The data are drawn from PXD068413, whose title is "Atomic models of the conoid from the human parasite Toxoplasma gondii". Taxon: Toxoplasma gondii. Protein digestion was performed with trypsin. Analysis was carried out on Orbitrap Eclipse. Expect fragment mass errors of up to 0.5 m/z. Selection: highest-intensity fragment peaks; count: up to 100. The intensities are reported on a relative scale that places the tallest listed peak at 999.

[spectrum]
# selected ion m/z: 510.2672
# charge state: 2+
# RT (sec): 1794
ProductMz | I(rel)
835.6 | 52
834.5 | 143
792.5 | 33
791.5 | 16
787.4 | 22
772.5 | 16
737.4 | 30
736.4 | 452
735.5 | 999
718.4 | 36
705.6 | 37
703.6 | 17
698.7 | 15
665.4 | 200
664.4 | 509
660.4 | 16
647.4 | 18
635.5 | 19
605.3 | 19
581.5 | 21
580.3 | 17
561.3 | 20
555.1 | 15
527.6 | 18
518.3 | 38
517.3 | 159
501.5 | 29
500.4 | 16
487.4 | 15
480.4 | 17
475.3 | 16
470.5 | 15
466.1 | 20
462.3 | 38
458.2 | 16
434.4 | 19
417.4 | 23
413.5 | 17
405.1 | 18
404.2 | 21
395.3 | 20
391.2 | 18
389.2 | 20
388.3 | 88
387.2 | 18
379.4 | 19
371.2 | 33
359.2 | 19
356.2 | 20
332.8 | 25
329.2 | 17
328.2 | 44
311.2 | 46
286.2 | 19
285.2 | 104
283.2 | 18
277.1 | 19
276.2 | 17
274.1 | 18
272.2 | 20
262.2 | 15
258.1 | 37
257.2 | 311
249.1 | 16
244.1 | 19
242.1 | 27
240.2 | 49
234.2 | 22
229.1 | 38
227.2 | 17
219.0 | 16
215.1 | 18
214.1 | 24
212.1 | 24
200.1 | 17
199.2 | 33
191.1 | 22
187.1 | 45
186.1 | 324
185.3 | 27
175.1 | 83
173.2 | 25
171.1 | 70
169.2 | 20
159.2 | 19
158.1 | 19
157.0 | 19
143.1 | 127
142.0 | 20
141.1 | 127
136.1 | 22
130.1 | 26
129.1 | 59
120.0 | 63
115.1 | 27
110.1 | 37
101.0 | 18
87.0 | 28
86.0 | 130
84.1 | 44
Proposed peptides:
1. GGAVAFENVR - high
Monoisotopic mass: 1018.5196 Da
Bonds covered: 7 of 9
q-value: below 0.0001
Protein: ABC transporter ATM1 (TGME49_269000, S8EXU2)
Location: 854-863
Organism: Toxoplasma gondii
Neutral mass: 1018.520 Da
Order not shown by the fragments: N8-V9
Assignments:
ion	m/z
y1	175.1
y3	388.3
y4	517.3
y5	664.4
y6	735.5
y7	834.5
b2	115.1
b3	186.1
b4	285.2
y3-17	371.2
a5	328.2
a4 or y2-17	257.2
immonium F	120.0
y3 13C	389.2
y4 13C	518.3
y5 13C	665.4
y6 13C	736.4
y7 13C	835.6